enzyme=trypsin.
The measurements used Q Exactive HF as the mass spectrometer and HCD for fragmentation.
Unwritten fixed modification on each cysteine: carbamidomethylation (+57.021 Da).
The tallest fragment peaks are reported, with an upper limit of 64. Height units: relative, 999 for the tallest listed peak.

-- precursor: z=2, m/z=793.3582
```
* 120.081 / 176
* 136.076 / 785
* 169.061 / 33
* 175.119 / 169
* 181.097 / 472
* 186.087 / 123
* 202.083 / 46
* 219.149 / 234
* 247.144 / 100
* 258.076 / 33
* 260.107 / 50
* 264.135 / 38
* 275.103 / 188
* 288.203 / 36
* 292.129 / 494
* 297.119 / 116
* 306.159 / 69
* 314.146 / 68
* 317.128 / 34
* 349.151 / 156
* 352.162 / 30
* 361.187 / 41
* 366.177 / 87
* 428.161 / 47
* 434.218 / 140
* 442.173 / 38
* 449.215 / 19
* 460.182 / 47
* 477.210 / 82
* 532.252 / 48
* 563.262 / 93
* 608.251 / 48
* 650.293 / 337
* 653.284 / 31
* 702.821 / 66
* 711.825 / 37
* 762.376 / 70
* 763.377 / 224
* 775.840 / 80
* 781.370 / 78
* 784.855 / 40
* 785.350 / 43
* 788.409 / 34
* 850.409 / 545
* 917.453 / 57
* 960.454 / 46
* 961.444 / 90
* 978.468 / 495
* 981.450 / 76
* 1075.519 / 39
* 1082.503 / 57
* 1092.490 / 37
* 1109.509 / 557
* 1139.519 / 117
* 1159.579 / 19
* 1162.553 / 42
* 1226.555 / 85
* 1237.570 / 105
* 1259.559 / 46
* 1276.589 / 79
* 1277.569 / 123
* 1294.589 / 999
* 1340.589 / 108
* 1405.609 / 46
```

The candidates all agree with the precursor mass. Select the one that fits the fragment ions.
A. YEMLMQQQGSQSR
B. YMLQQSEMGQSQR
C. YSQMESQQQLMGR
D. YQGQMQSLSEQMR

Option D, YQGQMQSLSEQMR.

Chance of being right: 99%
Annotation: immonium Y = 136.076, y1 = 175.119, int. QG = 186.087, int. QM = 260.107, a2 = 264.135, b2-NH3 = 275.103, b2 = 292.129, y2 = 306.159, int. QGQ = 314.146, int. GQM = 317.128, b3 = 349.151, y3 = 434.218, a4 = 449.215, b4-NH3 = 460.182, b4 = 477.210, y4 = 563.262, b5 = 608.251, y5 = 650.293, y12-H2O++ = 702.821, y12++ = 711.825, y6 = 763.377, y7 = 850.409, y8-H2O = 960.454, y8-NH3 = 961.444, y8 = 978.468, y9-NH3 = 1092.490, y9 = 1109.509, y10 = 1237.570, y11-H2O = 1276.589, y11-NH3 = 1277.569, y11 = 1294.589, y12-NH3 = 1405.609
Looks chimeric with: FVNSGTEACM(+15.99)SVLR, 2+, precursor 793.87. Ions: b2 = 247.144, y2 = 288.203, b3 = 361.187, y6 = 781.370, y8 = 981.450, y9 = 1082.503, y10 = 1139.519, y11 = 1226.555, y12 = 1340.589